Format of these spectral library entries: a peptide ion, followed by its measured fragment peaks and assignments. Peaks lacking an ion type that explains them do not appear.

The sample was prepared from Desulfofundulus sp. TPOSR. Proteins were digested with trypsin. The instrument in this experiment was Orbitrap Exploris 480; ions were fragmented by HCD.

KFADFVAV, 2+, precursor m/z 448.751
118.087 100 y1
120.082 16 imm F
189.124 84 y2
334.143 25 int FAD
347.210 10 b3
433.213 12 int ADFV
444.230 9 b4-H2O
462.240 24 b4
581.309 13 a5
591.288 10 b5-H2O
609.309 67 b5
690.367 9 b6-H2O
708.373 67 b6
751.418 10 a7
779.408 14 b7
Estimated confidence: 0.99

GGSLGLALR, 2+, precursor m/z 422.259
115.051 2 b2
143.119 31 int LG-CO
158.093 2 y1-NH3
171.114 9 int LG
173.130 13 int SL-CO
174.087 2 a3
175.120 14 y1
183.114 2 int SL-H2O
184.073 5 b3-H2O
201.125 4 int SL
202.083 13 b3
242.151 2 int GLA
271.176 3 y2-NH3
288.206 5 y2
297.157 5 b4-H2O
342.215 2 y3-NH3
354.177 2 b5-H2O
356.231 5 y7-H2O^2
359.242 16 y3
384.743 2 y8-H2O^2
472.326 16 y4
529.349 100 y5
642.433 16 y6
729.464 4 y7
Estimated confidence: 0.99

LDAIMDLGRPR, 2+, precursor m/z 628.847
157.135 6 int AI-CO
175.120 12 y1
185.130 7 int AI
201.125 12 a2
229.120 22 b2
272.174 13 y2
299.695 43 y5^2
300.157 37 b3
422.730 6 y7^2
468.271 8 y4-NH3
479.271 8 y8^2
514.790 100 y9^2
572.302 11 y10^2
581.356 6 y5-NH3
598.379 22 y5
659.302 6 b6
696.381 15 y6-NH3
713.404 12 y6
827.424 24 y7-NH3
844.454 22 y7
940.505 8 y8-NH3
957.533 6 y8
985.516 8 b9
1011.547 6 y9-NH3
Estimated confidence: 0.99

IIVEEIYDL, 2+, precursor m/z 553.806
132.103 75 y1
136.076 100 imm Y
199.182 41 a2
227.176 30 b2
229.120 35 y2-H2O
247.131 63 y2
259.094 8 int EE
279.099 43 int YD
326.245 14 b3
358.164 36 int VEE
372.181 12 int EEI
455.291 17 b4
471.244 50 int IVEE
584.334 71 b5
697.411 14 b6
Estimated confidence: 0.99